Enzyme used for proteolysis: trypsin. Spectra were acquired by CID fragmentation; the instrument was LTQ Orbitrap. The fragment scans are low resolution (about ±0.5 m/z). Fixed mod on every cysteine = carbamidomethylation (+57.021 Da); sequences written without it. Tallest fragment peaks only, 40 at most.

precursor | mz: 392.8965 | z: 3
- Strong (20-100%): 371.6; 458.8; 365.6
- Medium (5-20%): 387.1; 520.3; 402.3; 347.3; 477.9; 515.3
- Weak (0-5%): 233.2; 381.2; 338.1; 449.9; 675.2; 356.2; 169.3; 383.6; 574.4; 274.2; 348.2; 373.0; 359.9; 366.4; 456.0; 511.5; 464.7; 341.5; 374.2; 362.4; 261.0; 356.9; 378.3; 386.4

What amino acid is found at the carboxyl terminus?
Arginine, i.e. R.

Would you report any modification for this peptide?
Yes - oxidation on M1.

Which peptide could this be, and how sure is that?
M(ox)LIKTGDKVR, probability 0.99

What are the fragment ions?
a2 (233.2); y2 (274.2); b3-H2O (356.2); p-H2O^3 (387.1); y3 (402.3); y8-H2O^2 (449.9); y8^2 (458.8); y9^2 (515.3); y5 (574.4)

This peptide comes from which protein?
Large ribosomal subunit protein uL24 (rplX, Q88XX5), residues 1 to 10.